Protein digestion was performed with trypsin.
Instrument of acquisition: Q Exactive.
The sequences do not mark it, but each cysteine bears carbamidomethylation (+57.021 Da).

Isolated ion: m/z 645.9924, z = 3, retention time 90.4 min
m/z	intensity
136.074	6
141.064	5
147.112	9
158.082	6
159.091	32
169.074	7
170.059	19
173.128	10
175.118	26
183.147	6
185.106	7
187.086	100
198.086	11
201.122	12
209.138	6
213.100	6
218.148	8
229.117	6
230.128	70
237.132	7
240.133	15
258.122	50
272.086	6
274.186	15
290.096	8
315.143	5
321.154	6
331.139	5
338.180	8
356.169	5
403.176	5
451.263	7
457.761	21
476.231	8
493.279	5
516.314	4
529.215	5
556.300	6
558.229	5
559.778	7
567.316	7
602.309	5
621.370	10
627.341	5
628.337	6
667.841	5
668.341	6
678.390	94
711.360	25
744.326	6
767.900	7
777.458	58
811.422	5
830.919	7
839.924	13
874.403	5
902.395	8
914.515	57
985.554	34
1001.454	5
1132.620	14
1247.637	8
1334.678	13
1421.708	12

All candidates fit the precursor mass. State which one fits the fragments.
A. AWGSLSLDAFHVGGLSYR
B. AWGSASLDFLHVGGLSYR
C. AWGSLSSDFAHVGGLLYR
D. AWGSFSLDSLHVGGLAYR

Option C: AWGSLSSDFAHVGGLLYR.

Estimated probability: 0.98
Assignments: immonium Y (136.074), immonium W (159.091), internal SL-CO (173.128), y1 (175.118), internal SL (201.122), internal HV-CO (209.138), a2 (230.128), internal HV (237.132), b2 (258.122), internal SSD-H2O (272.086), internal SSD (290.096), b3 (315.143), y2-NH3 (321.154), internal WGS (331.139), y2 (338.180), internal FAH (356.169), y3 (451.263), y8^2 (457.761), y9^2 (493.279), y5 (621.370), y12^2 (667.841), y12^2 isotope (668.341), y6 (678.390), y13^2 (711.360), y14^2 (767.900), y7 (777.458), y15^2 (811.422), y16-H2O^2 (830.919), y16^2 (839.924), y8 (914.515), y9 (985.554), y10 (1132.620), y11 (1247.637), y12 (1334.678), y13 (1421.708)